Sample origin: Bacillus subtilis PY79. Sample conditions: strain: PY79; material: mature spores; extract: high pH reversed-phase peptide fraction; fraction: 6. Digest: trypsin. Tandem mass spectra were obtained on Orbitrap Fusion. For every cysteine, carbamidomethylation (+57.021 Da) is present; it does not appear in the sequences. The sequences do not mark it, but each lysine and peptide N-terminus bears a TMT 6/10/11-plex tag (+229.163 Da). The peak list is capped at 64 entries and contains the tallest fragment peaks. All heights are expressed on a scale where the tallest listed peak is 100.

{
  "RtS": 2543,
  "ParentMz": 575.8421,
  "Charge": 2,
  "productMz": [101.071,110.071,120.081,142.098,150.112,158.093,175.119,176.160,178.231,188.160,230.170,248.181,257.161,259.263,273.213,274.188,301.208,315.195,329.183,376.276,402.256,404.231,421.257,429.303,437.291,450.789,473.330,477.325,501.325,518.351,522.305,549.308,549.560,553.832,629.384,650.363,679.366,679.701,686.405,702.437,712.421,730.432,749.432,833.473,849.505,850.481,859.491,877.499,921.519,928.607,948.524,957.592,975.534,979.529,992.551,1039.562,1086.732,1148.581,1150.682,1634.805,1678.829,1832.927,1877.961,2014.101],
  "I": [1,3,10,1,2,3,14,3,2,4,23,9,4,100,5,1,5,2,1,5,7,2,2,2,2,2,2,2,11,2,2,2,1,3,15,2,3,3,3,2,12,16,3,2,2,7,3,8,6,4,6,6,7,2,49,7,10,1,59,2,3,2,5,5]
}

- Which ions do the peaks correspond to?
  175.119 y1 +R
274.188 y2 +V
421.257 y3 +F
522.305 y4 +T
650.363 y5 +Q
749.432 y6 +V
850.481 y7 +T
301.208 b1 +A
402.256 b2 +T
501.325 b3 +V
629.384 b4 +Q
730.432 b5 +T
877.499 b6 +F
158.093 y1-NH3
257.161 y2-NH3
404.231 y3-NH3
712.421 b5-H2O
859.491 b6-H2O
273.213 a1
473.330 a3
702.437 a5
849.505 a6
1150.682 prec
329.183 internal TVQ
101.071 Q immonium
120.081 F immonium
230.170 intact tag

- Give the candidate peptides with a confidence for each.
  #1 ATVQTFVR, probability 0.99